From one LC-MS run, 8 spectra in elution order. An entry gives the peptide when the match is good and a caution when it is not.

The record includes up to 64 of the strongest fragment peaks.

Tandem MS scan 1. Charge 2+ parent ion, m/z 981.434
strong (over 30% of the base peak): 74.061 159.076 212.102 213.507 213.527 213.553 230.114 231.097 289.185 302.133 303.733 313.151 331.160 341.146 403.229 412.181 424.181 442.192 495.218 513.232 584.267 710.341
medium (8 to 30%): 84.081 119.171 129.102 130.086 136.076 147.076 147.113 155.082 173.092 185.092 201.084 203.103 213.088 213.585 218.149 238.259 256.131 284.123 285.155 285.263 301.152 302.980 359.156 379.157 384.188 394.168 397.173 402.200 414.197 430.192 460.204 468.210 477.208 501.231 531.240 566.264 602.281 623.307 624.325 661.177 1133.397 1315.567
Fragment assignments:
147.113  y1 +K
218.149  y2 +A
289.185  y3 +A
403.229  y4 +N
623.307  y6 +GY
710.341  y7 +S
159.076  b2 +TG
230.114  b3 +A
331.160  b4 +T
460.204  b5 +E
531.240  b6 +A
602.281  b7 +A
129.102  y1-18
130.086  y1-17
212.102  b3-18
313.151  b4-18
442.192  b5-18
513.232  b6-18
584.267  b7-18
74.061  a1
155.082  int. AT-18
173.092  int. AT
203.103  int. TE-28
213.088  int. TE-18
231.097  int. TE
284.123  int. ATE-18
302.133  int. ATE
359.156  int. GATE
84.081  immonium K-17
136.076  immonium Y
Suggested sequence: TGATEAAGYDDAQSGYNAAK selected as M+1
Confidence: 99%
Formula: C81H121N23O34
Explained intensity: 58%
Precursor neutral mass: 1960.853 Da (M+1 peak)

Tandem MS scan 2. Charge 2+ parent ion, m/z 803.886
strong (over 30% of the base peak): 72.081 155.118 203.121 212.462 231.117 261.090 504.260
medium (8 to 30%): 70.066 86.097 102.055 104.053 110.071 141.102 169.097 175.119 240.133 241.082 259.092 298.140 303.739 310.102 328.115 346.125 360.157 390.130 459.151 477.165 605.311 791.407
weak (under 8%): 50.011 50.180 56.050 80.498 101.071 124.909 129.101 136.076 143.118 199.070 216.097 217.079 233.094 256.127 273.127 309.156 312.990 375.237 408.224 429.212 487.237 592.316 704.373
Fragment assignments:
175.119  y1 +R
504.260  y4 +PTM
605.311  y5 +T
704.373  y6 +V
791.407  y7 +S
231.117  b2 +VM
360.157  b3 +E
487.237  y4-17
203.121  a2
141.102  int. PA-28
169.097  int. PA
233.094  int. TM
240.133  int. PAA
241.082  int. EE-18
256.127  int. SPA
259.092  int. EE
261.090  int. ME
328.115  int. EES-18
346.125  int. EES
390.130  int. MEE
477.165  int. MEES
70.066  immonium P
72.081  immonium V
102.055  immonium E
104.053  immonium M
Suggested sequence: VMEESPAASVTPTMR selected as M+1
Confidence: 99%
Formula: C66H112N18O24S2
Explained intensity: 66%
Precursor neutral mass: 1605.757 Da (M+1 peak)

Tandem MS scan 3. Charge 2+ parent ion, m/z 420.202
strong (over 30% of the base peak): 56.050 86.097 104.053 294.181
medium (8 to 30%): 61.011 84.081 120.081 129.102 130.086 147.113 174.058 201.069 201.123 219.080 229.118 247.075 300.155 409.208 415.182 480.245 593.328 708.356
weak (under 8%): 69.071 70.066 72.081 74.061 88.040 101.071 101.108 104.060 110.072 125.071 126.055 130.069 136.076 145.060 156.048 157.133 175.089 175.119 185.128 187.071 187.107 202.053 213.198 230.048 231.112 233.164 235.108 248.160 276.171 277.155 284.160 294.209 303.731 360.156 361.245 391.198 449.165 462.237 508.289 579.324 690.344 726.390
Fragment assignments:
147.113  y1 +K
294.181  y2 +F
409.208  y3 +D
480.245  y4 +A
593.328  y5 +I
708.356  y6 +D
247.075  b2 +MD
360.156  b3 +I
129.102  y1-18
130.086  y1-17
276.171  y2-18
277.155  y2-17
391.198  y3-18
462.237  y4-18
690.344  y6-18
219.080  a2
157.133  int. IA-28
185.128  int. IA
187.071  int. AD
201.123  int. DI-28
229.118  int. DI
300.155  int. DIA
415.182  int. DIAD
84.081  immonium K-17
86.097  immonium L/I
88.040  immonium D
101.108  immonium K
104.053  immonium M
120.081  immonium F
Suggested sequence: MDIADFK
Confidence: 99%
Formula: C37H58N8O12S
Explained intensity: 73%
Precursor neutral mass: 838.389 Da
Cleavage: one end was not made by the enzyme

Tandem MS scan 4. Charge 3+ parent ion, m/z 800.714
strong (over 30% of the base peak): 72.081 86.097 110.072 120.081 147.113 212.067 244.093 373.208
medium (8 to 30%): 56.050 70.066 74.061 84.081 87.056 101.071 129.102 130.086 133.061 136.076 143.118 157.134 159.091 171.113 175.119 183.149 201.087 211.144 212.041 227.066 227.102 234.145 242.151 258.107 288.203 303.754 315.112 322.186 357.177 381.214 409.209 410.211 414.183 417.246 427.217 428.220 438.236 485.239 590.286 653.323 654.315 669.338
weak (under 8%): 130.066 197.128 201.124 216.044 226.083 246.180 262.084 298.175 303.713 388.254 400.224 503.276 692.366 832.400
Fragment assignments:
147.113  y1 +K
74.061  y1(2+)
234.145  y2 +S
381.214  y3 +F
438.236  y4 +G
653.323  y6 +TN
322.186  b3 +ALH
129.102  y1-18
130.086  y1-17
157.134  a2
72.081  immonium V
84.081  immonium K-17
86.097  immonium L/I
87.056  immonium N
110.072  immonium H
120.081  immonium F
Suggested sequence: ALHGTTTANFSNM[+15.9949]VEGVTNGFSK selected as M+1
Confidence: 25%
Other possibilities: ALHGTTTANFSNM[+15.9949]VEGVTN[+0.9840]GFSK (prob. 10%)
The 1 Da shift has two readings: isotope or deamidation.
Precursor neutral mass: 2399.120 Da (M+1 peak)

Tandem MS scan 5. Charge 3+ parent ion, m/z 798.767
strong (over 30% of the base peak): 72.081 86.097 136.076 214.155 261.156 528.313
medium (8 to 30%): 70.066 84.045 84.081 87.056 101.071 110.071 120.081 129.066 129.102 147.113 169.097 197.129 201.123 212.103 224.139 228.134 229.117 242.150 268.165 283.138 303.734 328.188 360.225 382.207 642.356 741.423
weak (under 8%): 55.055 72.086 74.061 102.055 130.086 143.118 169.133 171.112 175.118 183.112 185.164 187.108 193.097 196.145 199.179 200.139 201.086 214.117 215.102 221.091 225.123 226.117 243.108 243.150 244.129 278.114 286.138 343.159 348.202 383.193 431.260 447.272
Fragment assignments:
147.113  y1 +K
74.061  y1(2+)
261.156  y2 +N
360.225  y3 +V
431.260  y4 +A
528.313  y5 +P
642.356  y6 +N
741.423  y7 +V
242.150  b2 +QL
129.102  y1-18
130.086  y1-17
244.129  y2-17
224.139  b2-18
225.123  b2-17
101.071  a1
214.155  a2
129.066  int. GA
143.118  int. AV-28
169.097  int. PA
171.112  int. AV
183.112  int. VT-18
187.108  int. VD-28
193.097  int. GY-28
201.123  int. VT
212.103  int. NP
214.117  int. VN
215.102  int. VD
221.091  int. GY
228.134  int. GAV
229.117  int. DL
268.165  int. PAV
278.114  int. GYG
283.138  int. NPA
286.138  int. AVD
328.188  int. VDL
343.159  int. GAVD
348.202  int. PIH
382.207  int. VNPA
447.272  int. PIHV
70.066  immonium P
72.081  immonium V
84.045  immonium Q-17
84.081  immonium K-17
86.097  immonium L/I
87.056  immonium N
110.071  immonium H
136.076  immonium Y
Suggested sequence: QLPIHVTTSGYGAVDLVNPAVNK selected as M+1
Confidence: 90%
Formula: C107H173N29O33
Explained intensity: 88%
Precursor neutral mass: 2393.279 Da (M+1 peak)

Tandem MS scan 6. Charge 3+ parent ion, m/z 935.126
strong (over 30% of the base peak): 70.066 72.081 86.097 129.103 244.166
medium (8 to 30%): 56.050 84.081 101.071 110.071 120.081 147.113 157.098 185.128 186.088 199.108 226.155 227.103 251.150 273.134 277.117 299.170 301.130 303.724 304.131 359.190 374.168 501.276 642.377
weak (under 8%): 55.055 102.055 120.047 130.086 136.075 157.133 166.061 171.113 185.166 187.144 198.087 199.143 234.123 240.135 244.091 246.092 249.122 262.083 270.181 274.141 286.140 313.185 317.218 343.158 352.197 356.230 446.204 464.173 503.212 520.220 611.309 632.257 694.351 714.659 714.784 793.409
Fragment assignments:
147.113  y1 +K
244.166  y2 +P
359.190  y3 +D
642.377  y6 +GLI
251.150  b2 +IH
352.197  b3 +T
611.309  b6 +STA
129.103  y1-18
130.086  y1-17
226.155  y2-18
313.185  y6-17(2+)
694.351  b7-18
793.409  b8-18
157.098  int. VG
171.113  int. GL
199.108  int. PE-28
227.103  int. PE
249.122  int. EF-28
274.141  int. TAT
277.117  int. EF
286.140  int. VDA
304.131  int. GVM[+15.9949]
374.168  int. PEF
503.212  int. PEFE
632.257  int. PEFEE
70.066  immonium P
72.081  immonium V
84.081  immonium K-17
86.097  immonium L/I
102.055  immonium E
110.071  immonium H
120.081  immonium F
Suggested sequence: IHTSTATVGVM[+15.9949]PEFEEVDAEGLIDPK selected as M+2
Confidence: 90%
Formula: C122H193N29O44S
Explained intensity: 70%
Precursor neutral mass: 2802.356 Da (M+2 peak)

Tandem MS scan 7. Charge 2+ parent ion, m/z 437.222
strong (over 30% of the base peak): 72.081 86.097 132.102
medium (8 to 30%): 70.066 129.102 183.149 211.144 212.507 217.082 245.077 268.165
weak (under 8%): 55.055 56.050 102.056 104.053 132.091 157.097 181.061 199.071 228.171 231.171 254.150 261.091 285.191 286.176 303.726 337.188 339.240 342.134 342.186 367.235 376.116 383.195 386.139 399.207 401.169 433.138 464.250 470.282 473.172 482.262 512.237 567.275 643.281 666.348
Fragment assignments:
132.102  y1 +L
231.171  y2 +V
245.077  b2 +DE
376.116  b3 +M
473.172  b4 +P
643.281  b6 +IG
217.082  a2
129.102  int. GV-28
157.097  int. GV
183.149  int. PI-28
211.144  int. PI
261.091  int. EM
268.165  int. PIG
342.186  int. MPI
367.235  int. PIGV
399.207  int. MPIG
70.066  immonium P
72.081  immonium V
86.097  immonium L/I
102.056  immonium E
104.053  immonium M
Suggested sequence: DEMPIGVL
Confidence: 95%
Formula: C38H64N8O13S
Explained intensity: 85%
Precursor neutral mass: 872.429 Da
Cleavage: one end was not made by the enzyme

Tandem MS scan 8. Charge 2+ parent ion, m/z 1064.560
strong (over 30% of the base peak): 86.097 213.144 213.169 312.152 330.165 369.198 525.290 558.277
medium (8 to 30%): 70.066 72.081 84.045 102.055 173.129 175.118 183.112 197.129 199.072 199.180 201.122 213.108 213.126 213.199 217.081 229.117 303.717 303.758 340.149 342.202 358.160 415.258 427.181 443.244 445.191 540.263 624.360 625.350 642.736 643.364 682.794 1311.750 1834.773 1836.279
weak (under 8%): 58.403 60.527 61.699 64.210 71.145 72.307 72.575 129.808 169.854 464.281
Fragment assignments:
175.118  y1 +R
369.198  y3 +GH
525.290  y5 +GV
624.360  y6 +V
201.122  b2 +LS
330.165  b3 +E
443.244  b4 +L
558.277  b5 +D
183.112  b2-18
312.152  b3-18
540.263  b5-18
173.129  a2
199.072  int. SE-18
217.081  int. SE
229.117  int. LD
340.149  int. ELD-18
342.202  int. LDI
358.160  int. ELD
445.191  int. SELD
72.081  immonium V
84.045  immonium E-18
86.097  immonium L/I
102.055  immonium E
Suggested sequence: LSELDIIQDFSEIVGVGHR selected as M+1
Confidence: 90%
Formula: C94H151N25O31
Explained intensity: 60%
Precursor neutral mass: 2127.105 Da (M+1 peak)

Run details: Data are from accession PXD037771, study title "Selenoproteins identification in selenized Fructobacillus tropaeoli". Sample: Fructobacillus tropaeoli. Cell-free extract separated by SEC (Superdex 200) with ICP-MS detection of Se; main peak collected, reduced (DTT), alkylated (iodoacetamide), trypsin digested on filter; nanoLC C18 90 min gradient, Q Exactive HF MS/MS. Conditions of this sample: strain: CRL 2034; material: cell-free extract; medium: MRSf; time: 24 h growth; extract: size-exclusion chromatography selenium peak fraction, trypsin digest. Enzyme used for proteolysis: trypsin. Measured on Q Exactive HF (HCD).